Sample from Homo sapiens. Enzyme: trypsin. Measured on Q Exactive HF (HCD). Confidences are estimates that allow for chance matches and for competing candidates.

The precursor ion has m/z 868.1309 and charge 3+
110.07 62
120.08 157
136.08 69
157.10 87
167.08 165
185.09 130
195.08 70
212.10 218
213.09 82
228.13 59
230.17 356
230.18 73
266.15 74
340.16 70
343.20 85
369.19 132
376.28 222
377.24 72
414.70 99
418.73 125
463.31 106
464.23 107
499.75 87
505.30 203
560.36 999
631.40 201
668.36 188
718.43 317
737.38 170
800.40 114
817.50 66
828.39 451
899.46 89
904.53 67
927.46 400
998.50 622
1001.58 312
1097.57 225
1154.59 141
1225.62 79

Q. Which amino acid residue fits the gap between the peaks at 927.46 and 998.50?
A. A residue mass of 71.04, that of alanine (A), matches the observed gap of 71.04.

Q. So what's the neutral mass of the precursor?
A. The expression (m/z − 1.00728) × 3 evaluates to 2601.371 Da.

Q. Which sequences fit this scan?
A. (tmt)-FQYC(cam)VAVGAQTFPSVSAPSK(tmt)
Certainty: almost certain
Next best: nothing close

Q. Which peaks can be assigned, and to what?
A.
- y1, 376.28
- y2, 463.31
- y3, 560.36
- y4, 631.40
- y5, 718.43
- y6, 817.50
- y7, 904.53
- y8, 1001.58
- b1, 377.24
- b2, 505.30
- b3, 668.36
- b4, 828.39
- b5, 927.46
- b6, 998.50
- b7, 1097.57
- b8, 1154.59
- b9, 1225.62
- a4, 800.40
- a5, 899.46
- internal VG, 157.10
- internal PS-18, 167.08
- internal PS, 185.09
- internal AVG, 228.13
- F immonium, 120.08
- Y immonium, 136.08
- intact tag, 230.17